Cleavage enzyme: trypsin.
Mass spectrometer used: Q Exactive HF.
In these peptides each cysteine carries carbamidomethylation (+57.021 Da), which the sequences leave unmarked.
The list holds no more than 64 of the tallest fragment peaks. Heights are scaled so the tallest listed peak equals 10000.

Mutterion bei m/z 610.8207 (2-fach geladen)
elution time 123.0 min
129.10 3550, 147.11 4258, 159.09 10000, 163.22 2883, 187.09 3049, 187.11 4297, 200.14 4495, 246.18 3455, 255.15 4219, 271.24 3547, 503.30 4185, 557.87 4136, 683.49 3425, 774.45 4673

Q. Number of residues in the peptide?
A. Number of residues: 11.

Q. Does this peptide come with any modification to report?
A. No, there is none to report.

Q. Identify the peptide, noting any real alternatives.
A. {"VSMESALAWVK": "99%"}

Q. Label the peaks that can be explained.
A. 129.10 [y1-H2O] | 147.11 [y1] | 159.09 [W immonium] | 187.11 [b2] | 246.18 [y2] | 503.30 [y4] | 774.45 [y7]

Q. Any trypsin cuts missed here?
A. None.

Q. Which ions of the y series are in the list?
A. y1, y2, y4 and y7.

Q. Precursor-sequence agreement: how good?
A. Theoretical m/z 610.8208; mass error -0.2 ppm.